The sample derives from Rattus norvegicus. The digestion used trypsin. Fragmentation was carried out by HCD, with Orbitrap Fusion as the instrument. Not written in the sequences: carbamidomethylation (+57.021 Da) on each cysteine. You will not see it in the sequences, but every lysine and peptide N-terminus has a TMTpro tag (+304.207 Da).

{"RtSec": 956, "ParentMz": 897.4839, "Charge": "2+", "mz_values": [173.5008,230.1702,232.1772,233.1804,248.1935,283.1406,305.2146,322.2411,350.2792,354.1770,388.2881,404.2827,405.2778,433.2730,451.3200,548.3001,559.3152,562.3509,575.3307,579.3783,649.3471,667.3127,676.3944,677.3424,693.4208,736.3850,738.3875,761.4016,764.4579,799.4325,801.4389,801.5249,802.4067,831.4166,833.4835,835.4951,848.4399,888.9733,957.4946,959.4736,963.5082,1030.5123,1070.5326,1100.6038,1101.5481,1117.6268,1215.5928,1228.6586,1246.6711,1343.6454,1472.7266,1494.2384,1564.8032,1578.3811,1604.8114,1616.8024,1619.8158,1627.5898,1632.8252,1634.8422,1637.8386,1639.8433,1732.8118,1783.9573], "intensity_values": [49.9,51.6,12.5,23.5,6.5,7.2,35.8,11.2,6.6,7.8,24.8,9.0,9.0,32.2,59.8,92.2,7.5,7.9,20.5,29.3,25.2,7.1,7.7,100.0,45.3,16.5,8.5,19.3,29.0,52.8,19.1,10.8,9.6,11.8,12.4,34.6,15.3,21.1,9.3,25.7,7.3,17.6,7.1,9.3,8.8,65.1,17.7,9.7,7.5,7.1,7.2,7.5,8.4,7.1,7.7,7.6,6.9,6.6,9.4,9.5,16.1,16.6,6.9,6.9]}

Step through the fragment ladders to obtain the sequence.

The precursor sits at m/z 897.4839 with charge 2+, so the neutral mass is 1792.953 Da.

y series, read from the C-terminus, starting from water plus a proton (19.018):
y1 451.3200: +432.3022 = K(+304.21)
y2 579.3783: +128.0583 = Q
y3 693.4208: +114.0425 = N
y4 764.4579: +71.0371 = A
y5 835.4951: +71.0372 = A
y? 1117.6268: +282.1317 = a stretch that the mass alone does not identify
y? 1246.6711: +129.0443 = E
What is left from the last y ion to MH+: 547.29 = possibly D + Q, or E + N, or G + W, after taking off the terminal +304.21 (order not shown)

b series from the N-terminal end, starting value H+ (1.007):
b1 433.2730: +432.2657 = Q with the terminal +304.21
b2 548.3001: +115.0271 = D
b3 677.3424: +129.0423 = E
b5 831.4166: +154.0742 = possibly G + P (order not shown)
b6 959.4736: +128.0570 = Q
b7 1030.5123: +71.0387 = A
b8 1101.5481: +71.0358 = A
b9 1215.5928: +114.0447 = N
b10 1343.6454: +128.0526 = Q
MH+ minus water minus the last b ion: 432.30 = K(+304.21)

Partial sequence: QDE[154.0742 Da]QAANQK.

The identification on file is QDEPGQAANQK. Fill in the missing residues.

154.0742 Da is PG, whose residues add up to 154.074.
Total: 1792.956 Da calculated, 1792.953 Da from the precursor.

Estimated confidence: 99%
Assigned peaks: internal-PGQ = 283.1406 | intact tag = 305.2146 | internal-PGQA = 354.1770 | a_1 = 405.2778 | b_1 = 433.2730 | y_1 = 451.3200 | b_2 = 548.3001 | y_8++ = 559.3152 | y_2-NH3 = 562.3509 | y_2 = 579.3783 | a_3 = 649.3471 | y_3-NH3 = 676.3944 | b_3 = 677.3424 | y_3 = 693.4208 | y_4 = 764.4579 | b_5 = 831.4166 | y_5 = 835.4951 | precursor-NH3++ = 888.9733 | b_6 = 959.4736 | b_7 = 1030.5123 | y_8-NH3 = 1100.6038 | b_8 = 1101.5481 | y_8 = 1117.6268 | b_9 = 1215.5928 | y_9-H2O = 1228.6586 | y_9 = 1246.6711 | b_10 = 1343.6454